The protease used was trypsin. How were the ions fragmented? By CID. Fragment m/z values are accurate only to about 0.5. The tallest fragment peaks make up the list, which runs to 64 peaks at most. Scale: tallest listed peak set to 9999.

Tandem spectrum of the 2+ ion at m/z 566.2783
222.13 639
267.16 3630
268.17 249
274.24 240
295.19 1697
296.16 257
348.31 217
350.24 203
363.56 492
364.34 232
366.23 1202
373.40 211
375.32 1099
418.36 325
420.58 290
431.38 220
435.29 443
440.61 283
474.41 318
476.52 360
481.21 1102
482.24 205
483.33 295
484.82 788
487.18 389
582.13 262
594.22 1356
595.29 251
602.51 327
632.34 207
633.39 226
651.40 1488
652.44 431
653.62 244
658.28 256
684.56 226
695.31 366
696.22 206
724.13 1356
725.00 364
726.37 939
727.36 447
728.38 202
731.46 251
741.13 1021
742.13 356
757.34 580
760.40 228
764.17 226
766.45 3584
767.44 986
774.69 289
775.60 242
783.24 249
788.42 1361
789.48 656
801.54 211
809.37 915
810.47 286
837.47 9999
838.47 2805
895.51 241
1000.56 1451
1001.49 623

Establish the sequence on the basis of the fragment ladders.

The precursor at m/z 566.2783, charge 2+, has a neutral mass of 1130.542 Da.

y series, C-terminal residue first, counted from water plus a proton (19.018):
y2 274.24: +255.22 = possibly R + V (order not shown)
y3 375.32: +101.08 = T
y5 651.40: +276.08 = possibly E + F, or E + M(+15.99), or L/I + Y (order not shown)
y6 766.45: +115.05 = D
y7 837.47: +71.02 = A
y8 1000.56: +163.09 = Y
Step from the final y ion to the whole peptide (MH+): 130.99 = M

Series: b; read from: N-terminus; start: a proton (1.007):
b2 295.19: +294.18 = possibly F + F, or F + M(+15.99), or M + Y, or M(+15.99) + M(+15.99) (order not shown)
b3 366.23: +71.04 = A
b4 481.21: +114.98 = D
b5 594.22: +113.01 = L/I
b6 757.34: +163.12 = Y
Between the last b ion and the whole peptide (MH+ - H2O): 356.20 = a stretch of undetermined residues

So far the sequence reads MYADLYT<gap 255.22>, with masses in place of the unread parts. I and L are not distinguished.

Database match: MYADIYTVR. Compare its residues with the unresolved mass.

VR weighs 255.170, for the gap of 255.22.
Whole peptide: calculated 1130.543 Da, measured 1130.542.

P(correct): 0.99
Peak annotations: [(267.16, "a2"), (274.24, "y2"), (295.19, "b2"), (366.23, "b3"), (375.32, "y3"), (481.21, "b4"), (482.24, "b4 13C"), (594.22, "b5"), (595.29, "b5 13C"), (633.39, "y5-H2O"), (651.40, "y5"), (652.44, "y5 13C"), (757.34, "b6"), (766.45, "y6"), (767.44, "y6 13C"), (837.47, "y7"), (838.47, "y7 13C"), (1000.56, "y8"), (1001.49, "y8 13C")]